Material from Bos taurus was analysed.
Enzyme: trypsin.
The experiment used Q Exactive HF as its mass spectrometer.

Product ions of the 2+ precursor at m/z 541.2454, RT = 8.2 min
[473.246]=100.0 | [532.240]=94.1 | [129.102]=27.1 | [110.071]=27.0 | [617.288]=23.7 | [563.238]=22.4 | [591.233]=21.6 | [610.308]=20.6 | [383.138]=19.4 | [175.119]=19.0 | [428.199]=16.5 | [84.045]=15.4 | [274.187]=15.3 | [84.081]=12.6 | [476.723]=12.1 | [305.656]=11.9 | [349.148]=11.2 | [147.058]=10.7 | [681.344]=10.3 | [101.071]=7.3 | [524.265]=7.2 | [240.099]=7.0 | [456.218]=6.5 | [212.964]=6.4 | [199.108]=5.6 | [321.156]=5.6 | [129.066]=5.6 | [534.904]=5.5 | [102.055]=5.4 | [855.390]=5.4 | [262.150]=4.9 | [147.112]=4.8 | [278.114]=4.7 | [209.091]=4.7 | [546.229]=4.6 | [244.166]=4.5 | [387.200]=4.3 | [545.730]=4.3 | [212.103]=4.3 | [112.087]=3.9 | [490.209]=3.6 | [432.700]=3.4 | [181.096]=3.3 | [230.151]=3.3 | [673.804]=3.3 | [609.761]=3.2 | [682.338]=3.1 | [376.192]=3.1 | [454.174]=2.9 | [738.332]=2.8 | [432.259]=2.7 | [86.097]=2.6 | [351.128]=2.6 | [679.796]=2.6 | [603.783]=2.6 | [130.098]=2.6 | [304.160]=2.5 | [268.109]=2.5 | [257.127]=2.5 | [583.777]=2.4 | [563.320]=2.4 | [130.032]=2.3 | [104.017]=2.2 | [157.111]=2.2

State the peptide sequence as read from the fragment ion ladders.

The precursor's neutral mass is 1080.476 Da, given m/z 541.2454 and charge 2+.

y-ion ladder, read starting at the C-terminus, from H2O plus a proton (19.018):
y1 175.119: +156.101 = R
y2 262.150: +87.031 = S
y3 376.192: +114.042 = N
y4 473.246: +97.054 = P
y5 610.308: +137.062 = H
y6 681.344: +71.036 = A
y7 855.390: +174.046 = C(+71.04)
Last y ion to whole peptide (MH+): 226.09 = a gap that may be E + P (this step gives no order)

Combined: {226.09}C(pam)AHPNSR. These steps give only the mass of each gap.

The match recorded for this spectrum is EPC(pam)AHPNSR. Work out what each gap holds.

226.09 Da is EP, whose residues add up to 226.095.
The peptide's calculated mass is 1080.477 Da.

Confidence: 0.99
Identified fragments: {"84.05": "immonium E-H2O", "102.06": "a1", "110.07": "immonium H", "112.09": "immonium R-NH3", "175.12": "y1", "199.11": "a2", "209.09": "b2-H2O", "212.10": "PN internal", "262.15": "y2", "305.66": "y5^2", "376.19": "y3", "383.14": "b3-H2O", "428.20": "y7^2", "454.17": "b4-H2O", "456.22": "y4-NH3", "473.25": "y4", "476.72": "y8^2", "532.24": "precursor-H2O^2", "591.23": "b5-H2O", "610.31": "y5", "681.34": "y6", "855.39": "y7"}